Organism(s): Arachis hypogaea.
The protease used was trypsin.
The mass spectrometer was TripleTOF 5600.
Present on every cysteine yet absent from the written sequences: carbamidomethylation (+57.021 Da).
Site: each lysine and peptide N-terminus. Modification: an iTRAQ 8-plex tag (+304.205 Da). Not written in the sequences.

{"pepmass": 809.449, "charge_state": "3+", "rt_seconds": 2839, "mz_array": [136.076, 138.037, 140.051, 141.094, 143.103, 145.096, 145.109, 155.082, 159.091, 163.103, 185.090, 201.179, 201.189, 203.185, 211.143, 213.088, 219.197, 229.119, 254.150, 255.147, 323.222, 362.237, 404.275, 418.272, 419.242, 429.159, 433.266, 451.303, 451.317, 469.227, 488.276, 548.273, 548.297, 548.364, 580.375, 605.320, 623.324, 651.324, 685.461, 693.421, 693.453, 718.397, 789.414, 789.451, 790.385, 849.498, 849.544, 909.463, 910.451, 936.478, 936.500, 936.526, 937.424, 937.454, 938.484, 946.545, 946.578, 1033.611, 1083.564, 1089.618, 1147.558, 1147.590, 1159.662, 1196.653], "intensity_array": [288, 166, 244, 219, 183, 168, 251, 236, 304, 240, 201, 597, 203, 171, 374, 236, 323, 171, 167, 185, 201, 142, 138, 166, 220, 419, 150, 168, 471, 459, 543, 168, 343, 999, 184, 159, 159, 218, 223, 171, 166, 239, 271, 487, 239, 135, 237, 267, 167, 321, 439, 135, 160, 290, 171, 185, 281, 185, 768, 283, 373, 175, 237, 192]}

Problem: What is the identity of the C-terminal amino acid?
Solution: Lysine [K].

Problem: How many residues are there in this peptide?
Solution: It has 18 residues.

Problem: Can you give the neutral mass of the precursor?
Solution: 2425.325 Da, obtained as 3 × (m/z − 1.00728).

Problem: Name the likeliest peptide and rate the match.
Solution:
1) GADGIAFFIAAPDSQIPK (99%)

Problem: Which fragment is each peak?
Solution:
362.237	b1
433.266	b2
451.317	y1
548.297	b3
548.364	y2
605.320	b4
718.397	b5
789.451	b6
936.500	b7
1083.564	b8
1159.662	y8
1196.653	b9

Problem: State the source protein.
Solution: Mannose/glucose-binding lectin (B4UWC8), residues 112 to 129.

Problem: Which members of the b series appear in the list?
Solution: b1, b2, b3, b4, b5, b6, b7, b8 and b9.

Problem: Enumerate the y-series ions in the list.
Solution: y1, y2 and y8.

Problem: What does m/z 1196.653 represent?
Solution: Ion: b9. m/z: 1196.653. Corresponds to the first 9 residues (GADGIAFFI), charge 1+.